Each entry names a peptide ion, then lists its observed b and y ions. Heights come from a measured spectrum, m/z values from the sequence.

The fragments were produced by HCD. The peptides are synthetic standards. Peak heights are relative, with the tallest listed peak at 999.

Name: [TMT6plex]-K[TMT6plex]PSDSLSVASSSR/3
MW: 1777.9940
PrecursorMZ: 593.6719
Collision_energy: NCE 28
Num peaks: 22
175.119 90 y_1+
294.218 320 b_1++
349.183 20 y_3+
386.260 20 b_3++
436.215 40 y_4+
443.774 999 b_4++
487.290 100 b_5++
507.252 110 y_5+
543.832 190 b_6++
587.348 180 b_7++
587.428 80 b_1+
596.794 60 y_12++
606.321 40 y_6+
636.882 110 b_8++
672.400 140 b_9++
693.353 130 y_7+
715.916 60 b_10++
759.432 30 b_11++
802.948 70 b_12++
893.469 350 y_9+
1008.496 20 y_10+
1192.580 140 y_12+

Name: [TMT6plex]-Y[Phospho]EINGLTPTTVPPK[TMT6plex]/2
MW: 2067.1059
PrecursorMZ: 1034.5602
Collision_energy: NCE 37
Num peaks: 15
376.276 509 y_1+
473.200 90 b_1+
473.328 230 y_2+
570.381 999 y_3+
602.242 180 b_2+
669.450 50 y_4+
715.327 100 b_3+
770.497 10 y_5+
829.369 140 b_4+
886.391 120 b_5+
968.598 60 y_7+
999.475 160 b_6+
1069.646 20 y_8+
1100.523 80 b_7+
1498.739 10 b_11+

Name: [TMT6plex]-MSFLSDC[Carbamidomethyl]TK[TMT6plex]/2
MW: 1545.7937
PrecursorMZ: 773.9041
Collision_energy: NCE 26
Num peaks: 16
361.211 539 b_1+
376.276 320 y_1+
448.243 280 b_2+
477.323 130 y_2+
595.311 340 b_3+
637.354 999 y_3+
708.395 410 b_4+
752.381 310 y_4+
795.427 190 b_5+
839.413 549 y_5+
910.454 889 b_6+
952.497 310 y_6+
1070.485 100 b_7+
1099.566 210 y_7+
1171.532 100 b_8+
1186.598 619 y_8+

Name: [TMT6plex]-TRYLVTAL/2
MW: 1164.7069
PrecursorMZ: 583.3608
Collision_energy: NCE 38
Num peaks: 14
132.102 370 y_1+
203.139 450 y_2+
304.187 80 y_3+
331.218 50 b_1+
382.237 380 b_4++
431.771 430 b_5++
482.295 999 b_6++
487.319 100 b_2+
517.813 649 b_7++
650.382 40 b_3+
763.466 170 b_4+
862.535 210 b_5+
963.582 210 b_6+
1034.620 70 b_7+

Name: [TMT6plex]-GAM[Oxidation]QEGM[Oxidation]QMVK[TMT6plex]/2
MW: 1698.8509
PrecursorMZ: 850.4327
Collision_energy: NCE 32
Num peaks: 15
287.192 175 b_1+
358.229 300 b_2+
376.276 999 y_1+
475.344 325 y_2+
505.264 125 b_3+
606.385 225 y_3+
633.323 100 b_4+
734.443 125 y_4+
762.365 200 b_5+
938.500 150 y_6+
1067.543 75 y_7+
1094.481 25 b_8+
1195.601 50 y_8+
1225.521 50 b_9+
1324.590 75 b_10+

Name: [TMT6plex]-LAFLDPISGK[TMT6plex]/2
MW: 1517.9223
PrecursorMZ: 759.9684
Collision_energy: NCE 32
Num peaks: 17
343.254 250 b_1+
376.276 50 y_1+
414.291 230 b_2+
433.297 90 y_2+
520.329 160 y_3+
561.360 210 b_3+
633.413 20 y_4+
674.444 130 b_4+
730.466 999 y_5+
789.471 729 b_5+
845.493 130 y_6+
886.524 10 b_6+
958.577 70 y_7+
999.608 30 b_7+
1086.640 10 b_8+
1105.646 60 y_8+
1176.683 70 y_9+

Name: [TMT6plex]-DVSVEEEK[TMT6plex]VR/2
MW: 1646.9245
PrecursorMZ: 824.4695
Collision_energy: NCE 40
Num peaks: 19
175.119 450 y_1+
274.187 50 y_2+
345.197 999 b_1+
444.266 260 b_2+
445.269 90 y_5++
531.298 280 b_3+
630.366 120 b_4+
631.445 170 y_3+
652.375 140 y_9++
687.879 100 b_8++
737.414 80 b_9++
759.409 190 b_5+
760.488 80 y_4+
888.451 90 b_6+
889.530 140 y_5+
1017.494 80 b_7+
1204.673 100 y_8+
1303.742 160 y_9+
1473.820 60 b_9+

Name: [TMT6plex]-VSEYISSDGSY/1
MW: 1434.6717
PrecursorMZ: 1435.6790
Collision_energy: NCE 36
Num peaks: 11
182.081 10 y_1+
329.239 310 b_1+
416.271 240 b_2+
545.313 999 b_3+
708.377 729 b_4+
821.461 190 b_5+
908.493 90 b_6+
995.525 20 b_7+
1110.552 110 b_8+
1167.573 20 b_9+
1254.605 10 b_10+

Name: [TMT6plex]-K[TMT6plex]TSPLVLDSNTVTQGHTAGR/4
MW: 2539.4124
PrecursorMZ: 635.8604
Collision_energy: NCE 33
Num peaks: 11
175.119 599 y_1+
414.210 200 y_8++
493.326 400 b_5++
542.860 999 b_6++
598.306 400 y_6+
599.402 400 b_7++
656.916 599 b_8++
700.432 200 b_9++
726.364 200 y_7+
757.453 400 b_10++
827.412 599 y_8+

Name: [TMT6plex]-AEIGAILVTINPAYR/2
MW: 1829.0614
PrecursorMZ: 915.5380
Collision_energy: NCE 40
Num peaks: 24
175.119 360 y_1+
301.207 420 b_1+
338.182 60 y_2+
409.219 20 y_3+
430.250 999 b_2+
506.272 290 y_4+
543.334 190 b_3+
600.355 350 b_4+
620.315 80 y_5+
671.393 589 b_5+
733.399 50 y_6+
784.477 490 b_6+
834.447 90 y_7+
897.561 290 b_7+
933.515 80 y_8+
996.629 100 b_8+
1046.599 130 y_9+
1097.677 40 b_9+
1159.683 70 y_10+
1230.720 40 y_11+
1287.742 160 y_12+
1324.804 10 b_11+
1400.826 70 y_13+
1529.869 30 y_14+

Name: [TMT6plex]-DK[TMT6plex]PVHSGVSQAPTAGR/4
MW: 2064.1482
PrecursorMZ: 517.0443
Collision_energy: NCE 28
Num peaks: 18
251.143 340 y_5++
345.883 80 b_5+++
374.894 60 b_6+++
393.901 260 b_7+++
404.225 110 y_4+
426.924 280 b_8+++
449.792 110 b_4++
455.935 190 b_9+++
498.621 440 b_10+++
501.278 999 y_5+
518.321 220 b_5++
522.300 709 b_11+++
572.315 300 y_6+
590.348 120 b_7++
639.882 160 b_8++
747.427 110 b_10++
782.946 130 b_11++
787.406 150 y_8+

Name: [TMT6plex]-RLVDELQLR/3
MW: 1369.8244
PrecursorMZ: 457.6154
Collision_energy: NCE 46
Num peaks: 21
175.119 599 y_1+
193.639 350 b_1++
250.181 60 b_2++
288.203 130 y_2+
299.716 50 b_3++
357.229 999 b_4++
386.271 70 b_1+
416.262 170 y_3+
421.750 420 b_5++
478.292 50 b_6++
499.355 30 b_2+
529.346 180 y_4+
542.322 20 b_7++
598.424 40 b_3+
658.388 170 y_5+
713.451 180 b_4+
773.415 100 y_6+
842.493 100 b_5+
872.484 40 y_7+
955.577 20 b_6+
985.568 30 y_8+